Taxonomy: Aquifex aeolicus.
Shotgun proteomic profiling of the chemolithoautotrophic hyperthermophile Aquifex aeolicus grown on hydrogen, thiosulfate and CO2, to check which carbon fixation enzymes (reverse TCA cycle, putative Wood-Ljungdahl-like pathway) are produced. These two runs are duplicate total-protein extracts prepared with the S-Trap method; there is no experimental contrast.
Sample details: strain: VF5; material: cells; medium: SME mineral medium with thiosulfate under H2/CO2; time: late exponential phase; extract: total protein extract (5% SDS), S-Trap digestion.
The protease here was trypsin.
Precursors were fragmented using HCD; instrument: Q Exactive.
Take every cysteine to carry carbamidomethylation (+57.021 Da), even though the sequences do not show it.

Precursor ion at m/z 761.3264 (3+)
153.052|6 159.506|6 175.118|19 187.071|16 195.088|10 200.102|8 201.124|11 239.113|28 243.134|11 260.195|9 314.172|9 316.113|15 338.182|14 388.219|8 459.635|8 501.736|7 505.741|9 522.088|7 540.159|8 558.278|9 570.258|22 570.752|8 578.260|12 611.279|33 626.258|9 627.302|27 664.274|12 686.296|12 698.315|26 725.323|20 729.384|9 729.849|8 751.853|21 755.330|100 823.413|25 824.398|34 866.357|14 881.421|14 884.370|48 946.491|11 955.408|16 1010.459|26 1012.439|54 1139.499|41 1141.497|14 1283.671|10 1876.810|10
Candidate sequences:
1. FPDHEVVGEEMGAEGSGSEYR: 0.99
Modified residues: none; Formula: C96H140N26O37S; Calculated mass: 2280.9593 Da; Intensity explained: 65%; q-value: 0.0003; Taxon: Aquifex aeolicus; Precursor neutral mass: 2280.957 Da; Specificity: one end was not made by the enzyme; Residues whose order the peaks leave open: F1-E5, G17-E19
Assigned peaks: y1 = 175.118 | GE internal = 187.071 | GEE internal = 316.113 | y2 = 338.182 | b9^2 = 505.741 | b10^2 = 570.258 | PDHEV internal = 578.260 | y5 = 611.279 | b5 = 626.258 | b12^2 = 664.274 | y6 = 698.315 | b6 = 725.323 | y7 = 755.330 | b7 = 824.398 | y8-H2O = 866.357 | b8 = 881.421 | y8 = 884.370 | y9 = 955.408 | b9 = 1010.459 | y10 = 1012.439 | b10 = 1139.499